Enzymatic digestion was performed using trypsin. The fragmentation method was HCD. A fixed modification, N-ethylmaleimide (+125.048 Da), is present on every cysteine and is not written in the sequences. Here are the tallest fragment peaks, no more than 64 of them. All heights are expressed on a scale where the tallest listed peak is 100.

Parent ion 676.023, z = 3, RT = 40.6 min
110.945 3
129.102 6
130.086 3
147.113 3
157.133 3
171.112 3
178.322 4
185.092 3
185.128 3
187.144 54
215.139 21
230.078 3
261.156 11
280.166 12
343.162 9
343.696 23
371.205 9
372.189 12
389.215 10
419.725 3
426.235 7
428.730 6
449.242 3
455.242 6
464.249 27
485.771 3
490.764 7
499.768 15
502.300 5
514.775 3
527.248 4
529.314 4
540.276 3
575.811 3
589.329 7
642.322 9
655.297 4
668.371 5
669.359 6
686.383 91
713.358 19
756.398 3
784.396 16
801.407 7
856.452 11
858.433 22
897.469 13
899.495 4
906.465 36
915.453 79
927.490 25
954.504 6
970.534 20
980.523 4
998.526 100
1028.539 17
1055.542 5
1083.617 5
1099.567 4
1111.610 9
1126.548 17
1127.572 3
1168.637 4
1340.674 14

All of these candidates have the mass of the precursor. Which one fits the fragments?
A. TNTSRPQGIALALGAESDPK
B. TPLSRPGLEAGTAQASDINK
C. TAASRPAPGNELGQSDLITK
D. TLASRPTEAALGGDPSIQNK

(D)
In terms of matched b and y ions, the counts are 1 for A, 2 for B, 2 for C and 25 for D.

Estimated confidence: high, 99%
Annotation:
mz,ion
147.113,y1
261.156,y2
389.215,y3
502.300,y4
589.329,y5
686.383,y6
343.696,y6^2
801.407,y7
858.433,y8
915.453,y9
1028.539,y10
514.775,y10^2
1099.567,y11
906.465,y18^2
215.139,b2
529.314,b5
856.452,b8
428.730,b8^2
927.490,b9
464.249,b9^2
998.526,b10
499.768,b10^2
1111.610,b11
1168.637,b12
1340.674,b14
129.102,y1-H2O
130.086,y1-NH3
371.205,y3-H2O
372.189,y3-NH3
668.371,y6-H2O
669.359,y6-NH3
897.469,y18-H2O^2
954.504,y19-NH3^2
419.725,b8-H2O^2
455.242,b9-H2O^2
980.523,b10-H2O
490.764,b10-H2O^2
575.811,b12-H2O^2
187.144,a2
899.495,a9
970.534,a10
1083.617,a11
157.133,int LA-CO
171.112,int LG
185.092,int PS
185.128,int LA
230.078,int GGD
343.162,int LGGD
426.235,int PSIQ
540.276,int PSIQN